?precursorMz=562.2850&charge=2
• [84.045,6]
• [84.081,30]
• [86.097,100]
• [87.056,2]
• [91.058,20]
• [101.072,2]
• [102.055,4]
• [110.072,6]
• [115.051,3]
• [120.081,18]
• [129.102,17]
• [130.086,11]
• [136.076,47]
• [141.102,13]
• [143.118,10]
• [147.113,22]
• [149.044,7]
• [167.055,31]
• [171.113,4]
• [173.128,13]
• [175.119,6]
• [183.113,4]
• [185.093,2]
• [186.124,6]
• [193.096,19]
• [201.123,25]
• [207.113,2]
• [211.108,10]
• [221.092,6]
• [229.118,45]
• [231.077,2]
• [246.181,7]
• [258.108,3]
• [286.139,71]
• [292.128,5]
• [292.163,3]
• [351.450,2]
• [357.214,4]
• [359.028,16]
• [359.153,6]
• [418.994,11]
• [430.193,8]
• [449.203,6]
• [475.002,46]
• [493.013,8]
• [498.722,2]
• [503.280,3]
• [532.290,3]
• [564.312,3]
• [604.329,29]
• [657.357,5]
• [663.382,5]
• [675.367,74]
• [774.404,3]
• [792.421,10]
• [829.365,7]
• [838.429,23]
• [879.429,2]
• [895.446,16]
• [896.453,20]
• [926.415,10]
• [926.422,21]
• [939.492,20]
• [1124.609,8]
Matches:
#1 (fo)-SLGYATQEVK, 70%
#2 S(fo)LGYATQEVK, 15%
Matched peaks (best match): [(84.045, "imm E-H2O"), (84.081, "imm K-NH3"), (86.097, "imm L/I"), (101.072, "imm Q"), (102.055, "imm E"), (129.102, "y1-H2O"), (130.086, "y1-NH3"), (136.076, "imm Y"), (143.118, "internal LG-CO"), (147.113, "y1"), (171.113, "internal LG"), (193.096, "internal GY-CO"), (201.123, "a2"), (211.108, "b2-H2O"), (221.092, "internal GY"), (229.118, "b2"), (246.181, "y2"), (258.108, "internal QE"), (286.139, "b3"), (292.128, "internal GYA"), (357.214, "y3-H2O"), (359.153, "internal TQE"), (430.193, "internal ATQE"), (449.203, "b4"), (503.280, "y4"), (604.329, "y5"), (657.357, "y6-H2O"), (675.367, "y6"), (838.429, "y7"), (895.446, "y8")]

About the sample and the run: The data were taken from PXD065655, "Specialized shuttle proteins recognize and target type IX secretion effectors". In terms of species, the sample is from Flavobacterium johnsoniae. Conditions of this sample: strain: CJ1827 (streptomycin-resistant derivative of ATCC 17061); material: cell lysate; medium: Casitone Yeast Extract (CYE); extract: anti-GFP co-immunoprecipitation after DSSO cross-linking. Protein digestion was performed with trypsin. Instrument: Q Exactive Plus. Fragment m/z values are singly charged equivalents where a charge could be assigned, and as recorded otherwise.